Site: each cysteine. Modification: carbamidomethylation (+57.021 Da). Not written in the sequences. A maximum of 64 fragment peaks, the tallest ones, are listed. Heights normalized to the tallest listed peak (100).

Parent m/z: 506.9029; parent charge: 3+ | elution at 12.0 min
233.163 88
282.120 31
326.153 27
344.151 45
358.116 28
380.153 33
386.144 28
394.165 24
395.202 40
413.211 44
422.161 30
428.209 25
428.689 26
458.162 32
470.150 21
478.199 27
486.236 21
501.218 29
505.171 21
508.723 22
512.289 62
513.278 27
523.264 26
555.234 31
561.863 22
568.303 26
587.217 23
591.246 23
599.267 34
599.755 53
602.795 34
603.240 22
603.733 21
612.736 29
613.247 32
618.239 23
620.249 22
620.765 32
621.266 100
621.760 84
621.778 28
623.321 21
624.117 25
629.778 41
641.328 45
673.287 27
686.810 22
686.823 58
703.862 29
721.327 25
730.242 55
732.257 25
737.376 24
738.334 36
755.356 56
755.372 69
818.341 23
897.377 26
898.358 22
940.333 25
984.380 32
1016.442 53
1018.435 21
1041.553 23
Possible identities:
- FIQNTCNEVEHK, 99%
Modified residues: only the fixed ones; Molecular formula: C64H99N19O22S; Monoisotopic mass: 1517.6933 Da; Intensity explained: 35%; Bonds covered: 7 of 11; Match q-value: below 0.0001; Protein: Nesprin-2 (SYNE2, Q8WXH0); Species: Homo sapiens
Ions assigned:
233.163 88 a2
282.120 31 ?
326.153 27 ?
344.151 45 ?
358.116 28 ?
380.153 33 ?
386.144 28 ?
394.165 24 ?
395.202 40 y3-18
413.211 44 y3
422.161 30 ?
428.209 25 ?
428.689 26 ?
458.162 32 ?
470.150 21 ?
478.199 27 ?
486.236 21 b4-17
501.218 29 ?
505.171 21 int. TCNE
508.723 22 y8^2+
512.289 62 y4
513.278 27 ?
523.264 26 ?
555.234 31 ?
561.863 22 ?
568.303 26 ?
587.217 23 ?
591.246 23 ?
599.267 34 ?
599.755 53 ?
602.795 34 ?
603.240 22 ?
603.733 21 ?
612.736 29 ?
613.247 32 ?
618.239 23 ?
620.249 22 ?
620.765 32 y10-18^2+
621.266 100 y10-17^2+
621.760 84 ?
621.778 28 ?
623.321 21 y5-18
624.117 25 ?
629.778 41 y10^2+
641.328 45 y5
673.287 27 ?
686.810 22 b11^2+
686.823 58 ?
703.862 29 ?
721.327 25 ?
730.242 55 ?
732.257 25 ?
737.376 24 ?
738.334 36 y6-17
755.356 56 ?
755.372 69 y6
818.341 23 ?
897.377 26 y7-18
898.358 22 y7-17
940.333 25 ?
984.380 32 ?
1016.442 53 y8
1018.435 21 ?
1041.553 23 ?

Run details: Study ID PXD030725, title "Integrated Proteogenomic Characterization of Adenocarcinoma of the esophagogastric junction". Material from Homo sapiens was analysed. Enzyme: trypsin. Instrument = autoflex.